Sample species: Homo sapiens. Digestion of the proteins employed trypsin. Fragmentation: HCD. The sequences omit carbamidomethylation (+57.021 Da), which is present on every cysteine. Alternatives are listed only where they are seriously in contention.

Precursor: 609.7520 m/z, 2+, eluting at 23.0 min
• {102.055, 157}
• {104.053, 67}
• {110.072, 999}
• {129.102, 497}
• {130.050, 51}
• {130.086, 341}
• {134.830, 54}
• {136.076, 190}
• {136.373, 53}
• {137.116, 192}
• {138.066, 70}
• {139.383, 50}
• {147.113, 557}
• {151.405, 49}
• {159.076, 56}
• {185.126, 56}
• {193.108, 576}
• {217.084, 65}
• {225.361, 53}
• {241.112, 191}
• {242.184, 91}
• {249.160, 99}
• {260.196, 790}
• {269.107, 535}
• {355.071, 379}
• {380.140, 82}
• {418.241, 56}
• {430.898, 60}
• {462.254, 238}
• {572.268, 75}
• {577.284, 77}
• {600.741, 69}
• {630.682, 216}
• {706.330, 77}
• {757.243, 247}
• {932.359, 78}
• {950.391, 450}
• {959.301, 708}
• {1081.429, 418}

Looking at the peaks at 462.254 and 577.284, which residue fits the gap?
The gap amounts to 115.030; the matching residue is aspartate (D) at residue mass 115.027.

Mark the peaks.
147.113 y1 | 260.196 y2 | 462.254 y4 | 577.284 y5 | 706.330 y6 | 950.391 y8 | 1081.429 y9 | 269.107 b2 | 757.243 b6 | 959.301 b8 | 129.102 y1-H2O | 130.086 y1-NH3 | 242.184 y2-H2O | 380.140 b3-H2O | 241.112 a2 | 600.741 prec-H2O++ | 102.055 immonium E | 104.053 immonium M | 110.072 immonium H

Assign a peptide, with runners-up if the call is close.
HMEDEDSDLK
Confidence in the match: 99%
Other contenders: none in contention

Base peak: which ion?
The peak at m/z 110.072 belongs to immonium H, i.e. the immonium ion of histidine.

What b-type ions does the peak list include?
b2, b6 and b8.

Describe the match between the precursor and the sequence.
By calculation the m/z is 609.7508, which means an error of +2.0 ppm.

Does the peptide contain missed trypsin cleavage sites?
There are none.